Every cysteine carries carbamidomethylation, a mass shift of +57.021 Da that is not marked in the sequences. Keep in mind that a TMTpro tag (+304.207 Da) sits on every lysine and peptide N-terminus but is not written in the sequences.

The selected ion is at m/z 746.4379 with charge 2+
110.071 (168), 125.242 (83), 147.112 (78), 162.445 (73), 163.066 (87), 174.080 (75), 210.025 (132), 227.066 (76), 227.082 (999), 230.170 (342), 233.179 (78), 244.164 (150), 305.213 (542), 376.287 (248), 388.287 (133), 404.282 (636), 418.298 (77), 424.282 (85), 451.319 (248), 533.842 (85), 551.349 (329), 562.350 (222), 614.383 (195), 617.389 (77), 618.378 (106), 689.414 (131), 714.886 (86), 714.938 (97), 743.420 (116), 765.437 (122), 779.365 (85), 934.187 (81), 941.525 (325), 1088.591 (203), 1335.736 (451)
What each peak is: y1 451.319; y2 614.383; y3 743.420; y5 941.525; y6 1088.591; b1 404.282; b2 551.349; a1 376.287; cleaved tag 305.213
Ranking: {"VFPTEYK": "high"}
Calculated monoisotopic mass: 1490.8630 Da

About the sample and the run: Digestion of the proteins employed trypsin. Instrument | Orbitrap Exploris 480. These are deconvoluted peaks, so an ion of higher charge, the precursor included, can appear at its 1+ m/z.